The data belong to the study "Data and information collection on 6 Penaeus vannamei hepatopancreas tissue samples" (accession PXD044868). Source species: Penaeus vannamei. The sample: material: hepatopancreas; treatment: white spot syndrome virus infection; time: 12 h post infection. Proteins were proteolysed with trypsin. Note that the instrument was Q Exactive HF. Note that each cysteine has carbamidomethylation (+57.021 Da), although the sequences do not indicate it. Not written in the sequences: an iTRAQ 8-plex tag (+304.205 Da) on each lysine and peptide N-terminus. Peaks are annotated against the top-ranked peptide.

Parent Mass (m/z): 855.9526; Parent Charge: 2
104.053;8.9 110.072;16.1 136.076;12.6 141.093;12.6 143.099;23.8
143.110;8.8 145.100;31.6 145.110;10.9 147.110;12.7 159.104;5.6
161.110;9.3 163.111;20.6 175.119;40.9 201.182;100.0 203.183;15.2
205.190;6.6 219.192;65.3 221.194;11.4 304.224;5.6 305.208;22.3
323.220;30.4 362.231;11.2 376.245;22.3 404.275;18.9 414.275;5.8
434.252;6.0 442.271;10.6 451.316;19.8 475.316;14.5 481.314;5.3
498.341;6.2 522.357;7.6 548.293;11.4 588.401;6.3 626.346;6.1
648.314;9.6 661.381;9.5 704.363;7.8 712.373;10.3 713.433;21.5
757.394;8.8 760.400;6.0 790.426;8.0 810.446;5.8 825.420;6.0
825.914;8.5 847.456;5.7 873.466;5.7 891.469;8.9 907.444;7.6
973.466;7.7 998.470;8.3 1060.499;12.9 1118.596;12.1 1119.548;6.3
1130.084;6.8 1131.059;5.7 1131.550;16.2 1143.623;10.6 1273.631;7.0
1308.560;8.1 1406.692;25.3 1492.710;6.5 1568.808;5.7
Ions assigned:
y1	175.119
b11-17	1406.692
y6	713.433
b3	548.293
b1	362.231
b7	998.470
y4	498.341
y7-18	810.446
y4-17	481.314
Peptide: GGETFSN[Deamidated]SQPIIR [low, 60%]